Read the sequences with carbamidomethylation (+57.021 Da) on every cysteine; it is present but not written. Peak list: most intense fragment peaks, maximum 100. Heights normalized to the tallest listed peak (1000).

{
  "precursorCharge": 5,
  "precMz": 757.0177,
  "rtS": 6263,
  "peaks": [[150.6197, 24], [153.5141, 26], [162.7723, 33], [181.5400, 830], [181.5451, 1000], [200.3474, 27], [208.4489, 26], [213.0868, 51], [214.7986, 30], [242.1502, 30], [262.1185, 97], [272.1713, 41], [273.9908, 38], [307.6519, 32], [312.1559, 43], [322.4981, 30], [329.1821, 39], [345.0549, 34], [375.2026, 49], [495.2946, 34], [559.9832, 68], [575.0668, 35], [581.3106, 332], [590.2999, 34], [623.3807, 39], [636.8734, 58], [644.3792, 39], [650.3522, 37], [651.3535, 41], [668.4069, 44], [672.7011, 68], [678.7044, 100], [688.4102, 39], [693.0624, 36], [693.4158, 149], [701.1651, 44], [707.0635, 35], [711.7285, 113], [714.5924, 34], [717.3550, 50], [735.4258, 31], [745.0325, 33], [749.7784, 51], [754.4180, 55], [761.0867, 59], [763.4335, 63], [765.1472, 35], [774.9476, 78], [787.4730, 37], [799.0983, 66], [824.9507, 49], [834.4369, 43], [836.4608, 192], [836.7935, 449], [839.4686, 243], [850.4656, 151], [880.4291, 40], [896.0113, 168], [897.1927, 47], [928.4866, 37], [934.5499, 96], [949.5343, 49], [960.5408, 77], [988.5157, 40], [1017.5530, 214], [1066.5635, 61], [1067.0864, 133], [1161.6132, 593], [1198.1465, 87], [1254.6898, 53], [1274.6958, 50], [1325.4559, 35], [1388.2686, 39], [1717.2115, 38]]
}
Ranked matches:
1. VATGKLPINHQIIYQ(deam)LQDVFNLLPDVSLQEFVK (confidence 0.90)
Mods: deamidation on Q15
Formula: C176H278N42O50
Monoisotopic mass: 3780.0502 Da
Precursor mass error: +0.5 ppm
Matched intensity: 47%
Protein match: 26S proteasome non-ATPase regulatory subunit 7 (PSMD7, P51665)
Residues: 215-247
Neutral mass: 3780.052 Da
Residues the ladder does not order: V1-G4, K5-I12, Q17-D18, F20-L22, P24-D25, Q29-K33
Fragment matches:
1161.61,y10
836.79,b22^3 isotope
581.31,y10^2
839.47,b15^2
1017.55,b18^2
836.46,b22^3
896.01,b16^2
850.47,y7
693.42,b13^2
1067.09,b19^2
711.73,b19^3
678.70,b18^3
774.95,b14^2
559.98,b15^3
763.43,y6
636.87,b12^2
1274.70,y11
949.53,y8
824.95,y14^2
375.20,FNL internal
312.16,PDV internal
329.18,b4
650.35,y5
590.30,PINHQ internal

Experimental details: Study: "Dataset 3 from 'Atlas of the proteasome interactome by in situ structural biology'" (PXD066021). The sample is from Homo sapiens. The sample: strain: HCT116; material: cells; genotype: RPN11 biotin-TEV tagged knock-in; treatment: in situ SDA UV crosslinking. Proteins were subjected to digestion with trypsin. Spectrometer: Orbitrap Eclipse.